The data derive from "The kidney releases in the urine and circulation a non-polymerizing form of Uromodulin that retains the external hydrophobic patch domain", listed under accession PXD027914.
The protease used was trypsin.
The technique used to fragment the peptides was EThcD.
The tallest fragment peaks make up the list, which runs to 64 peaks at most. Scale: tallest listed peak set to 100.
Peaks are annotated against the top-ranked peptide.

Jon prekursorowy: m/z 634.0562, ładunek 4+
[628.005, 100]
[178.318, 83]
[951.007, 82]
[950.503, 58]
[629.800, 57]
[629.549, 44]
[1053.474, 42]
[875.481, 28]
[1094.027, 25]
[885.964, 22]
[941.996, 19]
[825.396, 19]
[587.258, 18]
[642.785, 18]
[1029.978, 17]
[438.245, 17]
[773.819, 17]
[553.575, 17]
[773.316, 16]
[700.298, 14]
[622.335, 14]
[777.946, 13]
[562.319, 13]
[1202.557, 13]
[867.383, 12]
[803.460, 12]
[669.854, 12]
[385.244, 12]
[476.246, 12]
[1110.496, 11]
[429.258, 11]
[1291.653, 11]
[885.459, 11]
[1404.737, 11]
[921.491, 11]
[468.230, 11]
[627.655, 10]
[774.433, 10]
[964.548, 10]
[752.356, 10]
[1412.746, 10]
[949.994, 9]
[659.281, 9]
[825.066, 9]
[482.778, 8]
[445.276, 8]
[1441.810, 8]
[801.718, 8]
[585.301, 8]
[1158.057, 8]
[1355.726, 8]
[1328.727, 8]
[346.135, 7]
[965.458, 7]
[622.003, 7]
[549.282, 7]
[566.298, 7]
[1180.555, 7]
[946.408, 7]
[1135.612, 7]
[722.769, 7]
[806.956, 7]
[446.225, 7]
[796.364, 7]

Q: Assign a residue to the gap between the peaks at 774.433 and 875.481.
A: For a gap of 101.048, the match is threonine (T), with residue mass 101.048.

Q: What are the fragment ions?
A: 445.276 -> y4, 774.433 -> y7, 875.481 -> y8, 438.245 -> y8²⁺, 429.258 -> z4, 1135.612 -> z10, 965.458 -> z16²⁺, 1029.978 -> z17²⁺, 1094.027 -> z18²⁺, 1158.057 -> z19²⁺, 773.316 -> b12²⁺, 553.575 -> b13³⁺, 587.258 -> b14³⁺, 659.281 -> b16³⁺, 796.364 -> b20³⁺, 476.246 -> c4, 752.356 -> c6, 867.383 -> c7, 642.785 -> c10²⁺, 700.298 -> c11²⁺, 946.408 -> c15²⁺, 1053.474 -> c17²⁺, 1110.496 -> c18²⁺, 1202.557 -> c20²⁺, 629.549 -> precursor-H2O⁴⁺, 629.800 -> precursor-NH3⁴⁺, 773.819 -> b12²⁺ M+1

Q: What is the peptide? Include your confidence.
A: DSQKEFDRTC(+57.02)DYITDTINALK
Confidence in the match: 0.90

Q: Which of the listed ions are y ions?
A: y4, y7 and y8.